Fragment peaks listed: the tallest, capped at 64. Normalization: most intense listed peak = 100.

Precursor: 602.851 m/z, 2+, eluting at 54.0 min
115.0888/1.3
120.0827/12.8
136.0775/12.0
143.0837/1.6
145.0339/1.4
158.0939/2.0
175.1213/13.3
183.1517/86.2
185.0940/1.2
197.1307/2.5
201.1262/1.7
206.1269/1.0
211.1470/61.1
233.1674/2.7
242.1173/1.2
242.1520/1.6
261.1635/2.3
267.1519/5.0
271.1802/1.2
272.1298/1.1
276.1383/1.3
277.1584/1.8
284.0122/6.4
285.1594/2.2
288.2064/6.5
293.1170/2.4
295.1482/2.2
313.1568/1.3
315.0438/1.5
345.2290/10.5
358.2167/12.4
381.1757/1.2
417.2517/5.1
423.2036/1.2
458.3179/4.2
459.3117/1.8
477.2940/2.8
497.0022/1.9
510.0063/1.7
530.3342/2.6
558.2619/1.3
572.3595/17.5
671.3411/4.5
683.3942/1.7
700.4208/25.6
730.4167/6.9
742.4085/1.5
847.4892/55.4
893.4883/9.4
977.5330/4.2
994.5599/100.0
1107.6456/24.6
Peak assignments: 175.1213 = y1, 288.2064 = y2, 345.2290 = y3, 458.3179 = y4, 572.3595 = y5, 700.4208 = y6, 847.4892 = y7, 994.5599 = y8, 1107.6456 = y9, 211.1470 = b2, 358.2167 = b3, 158.0939 = y1-NH3, 271.1802 = y2-NH3, 683.3942 = y6-NH3, 977.5330 = y8-NH3, 183.1517 = a2, 233.1674 = internal LF-CO, 261.1635 = internal LF, 267.1519 = internal FF-CO, 276.1383 = internal FQ, 285.1594 = internal NLG, 295.1482 = internal FF, 120.0827 = imm. F
Plausible peptides:
  PLFFQNLGIR, 99%
Modifications: none | Molecular formula: C58H89N15O13 | Calculated monoisotopic mass: 1203.6764 Da | From protein: Proto-oncogene c-Rel (REL, Q04864) | Position in protein: 99-108 | Order not fixed by the main ion series: none

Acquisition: The specimen is from Homo sapiens. The proteins had been digested by trypsin. Fragmentation = HCD.